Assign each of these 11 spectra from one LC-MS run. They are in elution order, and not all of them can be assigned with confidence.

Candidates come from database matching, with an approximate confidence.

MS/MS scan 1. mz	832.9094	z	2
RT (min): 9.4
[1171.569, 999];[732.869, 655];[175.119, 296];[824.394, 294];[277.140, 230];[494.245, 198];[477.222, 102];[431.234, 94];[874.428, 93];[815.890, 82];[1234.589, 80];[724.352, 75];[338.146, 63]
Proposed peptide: AEHRPAELSGGEQQR (high)
Error: +1.0 ppm
Peak assignments: [(175.12, "y1"), (338.15, "b3"), (431.23, "y3"), (477.22, "b4-NH3"), (494.25, "b4"), (724.35, "y13-NH3(2+)"), (732.87, "y13(2+)"), (824.39, "p-NH3(2+)"), (874.43, "y8"), (1171.57, "y11"), (1234.59, "b12")]

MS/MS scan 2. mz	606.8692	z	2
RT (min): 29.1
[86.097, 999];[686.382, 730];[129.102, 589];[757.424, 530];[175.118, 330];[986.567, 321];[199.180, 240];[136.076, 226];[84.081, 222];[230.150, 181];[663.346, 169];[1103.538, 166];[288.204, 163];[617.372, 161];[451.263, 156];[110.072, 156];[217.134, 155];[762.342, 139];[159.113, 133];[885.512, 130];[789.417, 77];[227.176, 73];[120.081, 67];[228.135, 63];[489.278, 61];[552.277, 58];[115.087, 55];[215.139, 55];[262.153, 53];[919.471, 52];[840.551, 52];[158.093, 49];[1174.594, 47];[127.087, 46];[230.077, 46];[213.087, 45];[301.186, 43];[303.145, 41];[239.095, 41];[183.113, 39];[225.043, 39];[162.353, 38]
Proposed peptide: ILTKAPTAELR (very high)
Error: +0.1 ppm
Peak assignments: [(84.08, "immonium K-NH3"), (86.10, "immonium L/I"), (158.09, "y1-NH3"), (175.12, "y1"), (199.18, "a2"), (215.14, "int LT"), (227.18, "b2"), (230.15, "int TK"), (288.20, "y2"), (301.19, "int TKA"), (686.38, "y6"), (757.42, "y7"), (885.51, "y8"), (986.57, "y9")]

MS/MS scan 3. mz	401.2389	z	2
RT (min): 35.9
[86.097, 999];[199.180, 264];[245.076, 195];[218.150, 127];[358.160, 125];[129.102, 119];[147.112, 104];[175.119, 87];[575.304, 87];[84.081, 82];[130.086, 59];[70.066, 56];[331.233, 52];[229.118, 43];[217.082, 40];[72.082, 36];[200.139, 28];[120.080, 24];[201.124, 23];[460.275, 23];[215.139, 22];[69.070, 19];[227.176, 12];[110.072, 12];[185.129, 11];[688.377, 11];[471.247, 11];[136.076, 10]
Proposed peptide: LIDELAK (low) / LLDELAK (low)
These differ only by I and L, which have the same mass.
Peak assignments under the best match: [(84.08, "immonium K-NH3"), (86.10, "immonium L/I"), (129.10, "y1-H2O"), (130.09, "y1-NH3"), (147.11, "y1"), (185.13, "int LA"), (199.18, "a2"), (200.14, "y2-H2O"), (201.12, "y2-NH3"), (217.08, "int DE-CO"), (218.15, "y2"), (227.18, "b2"), (229.12, "int ID"), (245.08, "int DE"), (331.23, "y3"), (358.16, "int IDE"), (460.28, "y4"), (471.25, "b4"), (575.30, "y5"), (688.38, "y6")]

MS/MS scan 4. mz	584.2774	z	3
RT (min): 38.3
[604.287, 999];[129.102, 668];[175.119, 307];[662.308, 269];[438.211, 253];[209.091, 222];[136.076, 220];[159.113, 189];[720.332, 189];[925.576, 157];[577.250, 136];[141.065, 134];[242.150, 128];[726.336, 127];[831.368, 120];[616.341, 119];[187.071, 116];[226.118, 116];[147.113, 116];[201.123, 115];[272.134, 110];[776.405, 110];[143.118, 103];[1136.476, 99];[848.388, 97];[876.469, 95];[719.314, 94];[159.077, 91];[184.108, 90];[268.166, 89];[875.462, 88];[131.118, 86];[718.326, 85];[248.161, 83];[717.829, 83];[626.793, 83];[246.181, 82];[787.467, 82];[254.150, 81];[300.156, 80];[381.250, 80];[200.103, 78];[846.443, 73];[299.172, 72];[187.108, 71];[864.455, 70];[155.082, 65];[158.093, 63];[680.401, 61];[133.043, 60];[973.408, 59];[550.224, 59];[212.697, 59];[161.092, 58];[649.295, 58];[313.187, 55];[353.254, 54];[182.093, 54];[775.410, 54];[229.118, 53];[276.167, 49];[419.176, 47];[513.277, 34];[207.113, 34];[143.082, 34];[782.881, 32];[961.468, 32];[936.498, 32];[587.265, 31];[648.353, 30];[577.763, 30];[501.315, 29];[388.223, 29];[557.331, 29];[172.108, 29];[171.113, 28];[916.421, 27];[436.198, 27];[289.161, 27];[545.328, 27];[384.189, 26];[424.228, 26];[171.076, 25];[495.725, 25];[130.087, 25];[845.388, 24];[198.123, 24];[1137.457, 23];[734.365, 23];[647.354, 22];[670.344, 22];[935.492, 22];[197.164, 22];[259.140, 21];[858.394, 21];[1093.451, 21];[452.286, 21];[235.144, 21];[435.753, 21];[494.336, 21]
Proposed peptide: ADLQAVYDRDPAC(+57.02)TR (very high)
Error: -0.0 ppm
Peak assignments: [(133.04, "immonium C(cam)"), (136.08, "immonium Y"), (158.09, "y1-NH3"), (159.08, "a2"), (175.12, "y1"), (187.07, "b2"), (259.14, "y2-NH3"), (276.17, "y2"), (299.17, "int QAV"), (300.16, "b3"), (313.19, "int LQA"), (436.20, "y3"), (438.21, "y7(2+)"), (495.73, "y8(2+)"), (550.22, "int YDRD"), (587.27, "y5-NH3"), (604.29, "y5"), (626.79, "y10(2+)"), (662.31, "y11(2+)"), (717.83, "y12-NH3(2+)"), (718.33, "y12-NH3(2+)+i"), (719.31, "y6"), (726.34, "y12(2+)"), (782.88, "y13(2+)"), (858.39, "b8-H2O"), (973.41, "y8-NH3"), (1136.48, "y9-NH3")]

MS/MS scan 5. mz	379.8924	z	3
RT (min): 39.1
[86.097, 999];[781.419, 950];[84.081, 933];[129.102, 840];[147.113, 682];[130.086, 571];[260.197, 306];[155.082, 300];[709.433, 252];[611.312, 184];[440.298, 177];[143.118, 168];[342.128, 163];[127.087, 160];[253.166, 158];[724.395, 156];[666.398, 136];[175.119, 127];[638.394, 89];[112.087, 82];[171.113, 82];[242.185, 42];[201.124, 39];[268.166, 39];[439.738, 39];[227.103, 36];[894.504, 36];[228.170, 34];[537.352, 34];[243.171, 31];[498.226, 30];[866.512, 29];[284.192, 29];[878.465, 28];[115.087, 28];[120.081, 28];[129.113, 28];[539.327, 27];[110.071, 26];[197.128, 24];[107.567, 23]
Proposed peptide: PGLLRPEDLK (very high)
Error: +0.0 ppm
Peak assignments: [(84.08, "immonium K-NH3"), (86.10, "immonium L/I"), (112.09, "immonium R-NH3"), (127.09, "a2"), (129.10, "y1-H2O"), (129.11, "immonium R"), (130.09, "y1-NH3"), (147.11, "y1"), (155.08, "b2"), (242.19, "y2-H2O"), (243.17, "y2-NH3"), (260.20, "y2"), (268.17, "b3"), (342.13, "int PED"), (439.74, "b8(2+)"), (440.30, "int GLLR"), (537.35, "b5"), (878.47, "b8")]

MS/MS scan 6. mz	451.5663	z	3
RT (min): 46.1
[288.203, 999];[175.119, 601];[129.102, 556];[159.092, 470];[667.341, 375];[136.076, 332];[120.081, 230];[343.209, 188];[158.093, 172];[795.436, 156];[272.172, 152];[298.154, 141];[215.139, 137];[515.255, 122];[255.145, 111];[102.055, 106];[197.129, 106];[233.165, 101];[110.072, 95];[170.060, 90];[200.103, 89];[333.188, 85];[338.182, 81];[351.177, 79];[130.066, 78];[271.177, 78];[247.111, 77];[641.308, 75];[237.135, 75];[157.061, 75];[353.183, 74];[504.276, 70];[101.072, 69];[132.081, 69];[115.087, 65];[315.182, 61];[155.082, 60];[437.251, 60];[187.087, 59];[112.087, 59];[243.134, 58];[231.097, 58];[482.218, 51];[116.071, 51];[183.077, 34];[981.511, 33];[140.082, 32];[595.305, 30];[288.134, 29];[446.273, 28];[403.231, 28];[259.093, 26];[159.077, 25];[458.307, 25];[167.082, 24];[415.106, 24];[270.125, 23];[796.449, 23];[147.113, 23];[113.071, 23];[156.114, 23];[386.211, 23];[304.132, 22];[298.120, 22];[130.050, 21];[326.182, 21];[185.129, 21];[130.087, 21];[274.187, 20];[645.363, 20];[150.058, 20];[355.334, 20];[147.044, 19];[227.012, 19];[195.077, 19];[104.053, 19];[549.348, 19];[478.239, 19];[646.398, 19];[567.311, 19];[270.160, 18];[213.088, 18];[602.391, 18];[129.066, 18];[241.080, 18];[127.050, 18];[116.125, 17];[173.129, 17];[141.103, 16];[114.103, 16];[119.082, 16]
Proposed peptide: IEEWKYTDLR (very high)
Error: -0.1 ppm
Peak assignments: [(102.06, "immonium E"), (112.09, "immonium R-NH3"), (136.08, "immonium Y"), (158.09, "y1-NH3"), (159.09, "immonium W"), (175.12, "y1"), (215.14, "a2"), (231.10, "int EE-CO"), (241.08, "int EE-H2O"), (243.13, "b2"), (259.09, "int EE"), (271.18, "y2-NH3"), (288.20, "y2"), (315.18, "int WK"), (403.23, "y3"), (504.28, "y4"), (667.34, "y5"), (795.44, "y6"), (981.51, "y7")]

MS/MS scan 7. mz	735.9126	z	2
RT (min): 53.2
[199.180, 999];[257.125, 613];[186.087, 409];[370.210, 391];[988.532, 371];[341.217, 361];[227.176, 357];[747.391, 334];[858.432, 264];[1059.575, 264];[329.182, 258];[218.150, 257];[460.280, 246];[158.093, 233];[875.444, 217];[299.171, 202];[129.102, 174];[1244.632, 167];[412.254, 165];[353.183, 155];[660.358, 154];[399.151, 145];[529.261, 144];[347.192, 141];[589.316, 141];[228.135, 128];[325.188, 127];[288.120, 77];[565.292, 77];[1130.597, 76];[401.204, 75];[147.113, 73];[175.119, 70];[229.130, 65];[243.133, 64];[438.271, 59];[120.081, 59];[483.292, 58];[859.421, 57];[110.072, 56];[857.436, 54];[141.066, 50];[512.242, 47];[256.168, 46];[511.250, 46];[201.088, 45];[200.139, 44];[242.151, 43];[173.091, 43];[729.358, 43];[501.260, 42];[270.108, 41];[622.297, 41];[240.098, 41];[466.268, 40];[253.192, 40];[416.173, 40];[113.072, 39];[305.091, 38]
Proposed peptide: LINAAIQSAEIEAK (very high)
Error: +1.1 ppm
Peak assignments: [(129.10, "y1-H2O"), (147.11, "y1"), (158.09, "int NA-CO"), (173.09, "int AE-CO"), (186.09, "int NA"), (199.18, "a2"), (200.14, "y2-H2O"), (201.09, "int AE"), (218.15, "y2"), (227.18, "b2"), (228.14, "int IN"), (242.15, "int IQ"), (243.13, "int EI"), (256.17, "int AAI"), (257.13, "int NAA"), (270.11, "int SAE-H2O"), (288.12, "int SAE"), (299.17, "int INA"), (329.18, "y3-H2O"), (341.22, "b3"), (347.19, "y3"), (370.21, "int INAA"), (401.20, "int SAEI"), (412.25, "b4"), (460.28, "y4"), (466.27, "b5-NH3"), (483.29, "b5"), (589.32, "y5"), (660.36, "y6"), (747.39, "y7"), (857.44, "y8-H2O"), (858.43, "y8-NH3"), (875.44, "y8"), (988.53, "y9"), (1059.58, "y10"), (1130.60, "y11"), (1244.63, "y12")]

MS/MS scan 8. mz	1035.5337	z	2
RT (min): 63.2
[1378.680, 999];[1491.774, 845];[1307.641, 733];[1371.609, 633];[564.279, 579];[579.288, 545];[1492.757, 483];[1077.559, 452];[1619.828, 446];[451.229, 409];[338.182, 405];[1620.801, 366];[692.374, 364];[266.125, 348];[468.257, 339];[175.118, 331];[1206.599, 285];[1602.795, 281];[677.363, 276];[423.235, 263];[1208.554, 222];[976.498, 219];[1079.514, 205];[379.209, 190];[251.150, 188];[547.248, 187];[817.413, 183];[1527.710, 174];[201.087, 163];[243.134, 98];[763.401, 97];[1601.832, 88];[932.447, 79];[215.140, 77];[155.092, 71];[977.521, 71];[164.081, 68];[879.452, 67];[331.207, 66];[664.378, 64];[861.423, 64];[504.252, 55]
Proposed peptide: AEIHQLATETGLEIPEYR (very high)
Error: +4.8 ppm
Peak assignments: [(175.12, "y1"), (201.09, "b2"), (215.14, "int EI-CO"), (243.13, "int EI"), (251.15, "int IH"), (266.13, "int HQ"), (338.18, "y2"), (379.21, "int IHQ"), (423.24, "a4"), (451.23, "b4"), (547.25, "y4-NH3"), (564.28, "y4"), (579.29, "b5"), (664.38, "a6"), (677.36, "y5"), (692.37, "b6"), (763.40, "b7"), (976.50, "y8"), (1077.56, "y9"), (1206.60, "y10"), (1307.64, "y11"), (1378.68, "y12"), (1491.77, "y13"), (1601.83, "y14-H2O"), (1602.80, "y14-NH3"), (1619.83, "y14")]

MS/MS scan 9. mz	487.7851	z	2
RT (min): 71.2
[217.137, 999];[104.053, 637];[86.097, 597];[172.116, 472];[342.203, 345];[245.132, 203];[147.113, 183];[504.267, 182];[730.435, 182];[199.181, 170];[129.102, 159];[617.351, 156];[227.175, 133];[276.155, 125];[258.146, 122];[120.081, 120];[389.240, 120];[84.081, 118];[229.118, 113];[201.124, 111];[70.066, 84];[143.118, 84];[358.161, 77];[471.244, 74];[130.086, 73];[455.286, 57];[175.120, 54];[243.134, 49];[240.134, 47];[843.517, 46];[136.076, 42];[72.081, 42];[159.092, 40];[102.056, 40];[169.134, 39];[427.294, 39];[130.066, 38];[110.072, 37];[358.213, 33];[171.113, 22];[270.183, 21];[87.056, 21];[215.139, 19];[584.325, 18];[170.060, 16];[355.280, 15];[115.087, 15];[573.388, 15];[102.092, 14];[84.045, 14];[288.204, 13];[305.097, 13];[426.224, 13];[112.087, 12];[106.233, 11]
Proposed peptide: MLLIDLEK (very high)
Error: +3.9 ppm
Peak assignments: [(84.05, "immonium E-H2O"), (84.08, "immonium K-NH3"), (86.10, "immonium L/I"), (102.06, "immonium E"), (104.05, "immonium M"), (129.10, "y1-H2O"), (130.09, "y1-NH3"), (147.11, "y1"), (199.18, "int LL-CO"), (201.12, "int ID-CO"), (215.14, "int LE-CO"), (217.14, "a2"), (227.18, "int LL"), (229.12, "int ID"), (243.13, "int LE"), (245.13, "b2"), (258.15, "y2-H2O"), (276.16, "y2"), (342.20, "int LID"), (358.16, "int DLE"), (358.21, "b3"), (389.24, "y3"), (455.29, "int LLID"), (471.24, "int IDLE"), (504.27, "y4"), (617.35, "y5"), (730.44, "y6"), (843.52, "y7")]

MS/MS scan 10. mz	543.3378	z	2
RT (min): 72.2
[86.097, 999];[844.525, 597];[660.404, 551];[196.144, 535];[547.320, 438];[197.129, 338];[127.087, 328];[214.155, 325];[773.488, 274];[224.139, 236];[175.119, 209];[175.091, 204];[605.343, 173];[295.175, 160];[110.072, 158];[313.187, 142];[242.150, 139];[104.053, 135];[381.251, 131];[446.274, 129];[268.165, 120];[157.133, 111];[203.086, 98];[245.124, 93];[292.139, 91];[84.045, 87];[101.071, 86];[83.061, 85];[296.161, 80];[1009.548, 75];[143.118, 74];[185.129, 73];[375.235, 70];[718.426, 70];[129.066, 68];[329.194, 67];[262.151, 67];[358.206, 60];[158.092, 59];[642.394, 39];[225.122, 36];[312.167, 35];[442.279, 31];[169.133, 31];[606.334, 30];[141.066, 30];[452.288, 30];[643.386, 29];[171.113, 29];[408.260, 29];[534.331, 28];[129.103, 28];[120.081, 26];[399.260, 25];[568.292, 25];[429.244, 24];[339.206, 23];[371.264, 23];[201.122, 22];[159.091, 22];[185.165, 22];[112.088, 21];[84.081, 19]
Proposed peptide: QLAILTAISR (very high)
Error: +0.6 ppm
Peak assignments: [(84.05, "immonium Q-NH3"), (86.10, "immonium L/I"), (101.07, "a1"), (112.09, "immonium R-NH3"), (157.13, "int LA-CO"), (158.09, "y1-NH3"), (175.12, "y1"), (185.13, "int LA"), (201.12, "int IS"), (214.16, "a2"), (224.14, "b2-H2O"), (225.12, "b2-NH3"), (242.15, "b2"), (245.12, "y2-NH3"), (262.15, "y2"), (295.18, "b3-H2O"), (296.16, "b3-NH3"), (313.19, "b3"), (358.21, "y3-NH3"), (375.24, "y3"), (399.26, "int AILT"), (408.26, "b4-H2O"), (429.24, "y4-NH3"), (446.27, "y4"), (534.33, "p-H2O(2+)"), (547.32, "y5"), (642.39, "y6-H2O"), (660.40, "y6"), (773.49, "y7"), (844.53, "y8")]
Probably mixed in: AMLGIMPGHIYLPGR, charge 3, m/z 542.63; its peaks: b2 203.09, y3 329.19, y4 442.28, y5 605.34, y6 718.43

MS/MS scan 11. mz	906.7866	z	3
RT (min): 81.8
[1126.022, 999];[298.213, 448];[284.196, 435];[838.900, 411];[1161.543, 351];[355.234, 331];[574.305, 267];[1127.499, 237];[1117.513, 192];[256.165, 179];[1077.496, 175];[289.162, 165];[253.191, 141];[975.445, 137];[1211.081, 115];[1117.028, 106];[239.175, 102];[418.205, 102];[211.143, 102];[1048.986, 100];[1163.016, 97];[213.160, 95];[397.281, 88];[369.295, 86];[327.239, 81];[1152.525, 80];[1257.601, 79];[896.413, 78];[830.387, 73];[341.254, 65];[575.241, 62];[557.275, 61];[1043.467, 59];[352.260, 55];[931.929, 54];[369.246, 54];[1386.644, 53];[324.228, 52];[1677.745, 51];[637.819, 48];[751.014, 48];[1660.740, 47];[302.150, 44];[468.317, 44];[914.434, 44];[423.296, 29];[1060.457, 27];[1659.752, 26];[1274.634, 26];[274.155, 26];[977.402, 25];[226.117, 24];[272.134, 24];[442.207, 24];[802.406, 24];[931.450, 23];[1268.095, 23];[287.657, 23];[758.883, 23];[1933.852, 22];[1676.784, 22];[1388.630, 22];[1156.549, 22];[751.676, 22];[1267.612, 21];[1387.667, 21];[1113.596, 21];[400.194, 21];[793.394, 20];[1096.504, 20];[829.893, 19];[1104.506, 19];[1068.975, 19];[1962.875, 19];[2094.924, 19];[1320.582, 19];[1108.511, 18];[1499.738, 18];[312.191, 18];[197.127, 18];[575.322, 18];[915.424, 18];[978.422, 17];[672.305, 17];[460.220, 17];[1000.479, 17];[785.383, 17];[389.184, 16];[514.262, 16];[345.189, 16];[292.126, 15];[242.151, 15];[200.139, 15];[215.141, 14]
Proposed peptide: IALVAPGFSADC(+57.02)LETLEELDRENR (very high)
Error: +1.8 ppm
Peak assignments: [(213.16, "int LV"), (226.12, "int APG"), (272.13, "y2-NH3"), (284.20, "int ALV"), (287.66, "y4(2+)"), (289.16, "y2"), (298.21, "b3"), (302.15, "int PGF"), (355.23, "int ALVA"), (389.18, "int PGFS"), (397.28, "b4"), (400.19, "y3-H2O"), (418.21, "y3"), (460.22, "int PGFSA"), (468.32, "b5"), (514.26, "int ELDR"), (557.28, "y4-NH3"), (574.31, "y4"), (637.82, "y10(2+)"), (672.31, "y5-NH3"), (758.88, "y12(2+)"), (785.38, "y6-NH3"), (802.41, "y6"), (829.89, "y13-H2O(2+)"), (830.39, "y13-NH3(2+)"), (838.90, "y13(2+)"), (896.41, "y14(2+)"), (914.43, "y7-NH3"), (931.45, "y7"), (931.93, "y15(2+)"), (975.45, "y16(2+)"), (1043.47, "y8-NH3"), (1048.99, "y17(2+)"), (1068.98, "y18-NH3(2+)"), (1077.50, "y18(2+)"), (1117.03, "y19-H2O(2+)"), (1117.51, "y19-NH3(2+)"), (1126.02, "y19(2+)"), (1152.53, "y20-H2O(2+)"), (1156.55, "y9-NH3"), (1161.54, "y20(2+)"), (1211.08, "y21(2+)"), (1257.60, "y10-NH3"), (1267.61, "y22(2+)"), (1274.63, "y10"), (1386.64, "y11-NH3"), (1499.74, "y12-NH3"), (1659.75, "y13-NH3"), (1676.78, "y13")]

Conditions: Derived from Hyphomicrobium sp. MC8b. The sample: strain: MC8b; material: cells; medium: mineral minimal medium; time: exponential phase; genome: PRJEB40967. Enzyme: trypsin. The mass spectrometer was Q Exactive HF.